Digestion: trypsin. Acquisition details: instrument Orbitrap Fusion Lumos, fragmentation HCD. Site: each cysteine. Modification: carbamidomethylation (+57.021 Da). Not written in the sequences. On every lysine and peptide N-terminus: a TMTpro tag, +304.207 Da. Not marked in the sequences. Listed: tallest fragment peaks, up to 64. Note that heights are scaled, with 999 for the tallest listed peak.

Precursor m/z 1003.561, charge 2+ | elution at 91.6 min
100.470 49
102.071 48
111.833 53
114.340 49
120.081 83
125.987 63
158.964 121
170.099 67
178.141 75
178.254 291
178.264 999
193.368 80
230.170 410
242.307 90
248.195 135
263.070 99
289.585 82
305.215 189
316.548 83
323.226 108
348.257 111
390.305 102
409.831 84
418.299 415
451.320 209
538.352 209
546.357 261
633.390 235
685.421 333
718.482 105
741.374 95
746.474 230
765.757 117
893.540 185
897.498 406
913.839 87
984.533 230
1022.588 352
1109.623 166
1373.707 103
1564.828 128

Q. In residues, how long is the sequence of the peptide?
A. 12 residues long.

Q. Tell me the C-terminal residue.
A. It is lysine (K).

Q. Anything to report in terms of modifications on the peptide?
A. None.

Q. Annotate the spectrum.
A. y1 +K at 451.320 | y2 +S at 538.352 | y3 +F at 685.421 | y5 +PD at 897.498 | y6 +S at 984.533 | b1 +L at 418.299 | b2 +Q at 546.357 | b3 +S at 633.390 | b4 +L at 746.474 | b5 +F at 893.540 | b6 +E at 1022.588 | b7 +S at 1109.623 | a1 at 390.305 | a4 at 718.482 | imm F at 120.081 | tag ion at 305.215

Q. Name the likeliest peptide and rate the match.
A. LQSLFESPDFSK, 99%

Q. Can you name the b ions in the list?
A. b1, b2, b3, b4, b5, b6 and b7.

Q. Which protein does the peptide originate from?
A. Pigment epithelium-derived factor (Serpinf1, P97298), residues 333 to 344.

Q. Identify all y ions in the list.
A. y1, y2, y3, y5 and y6.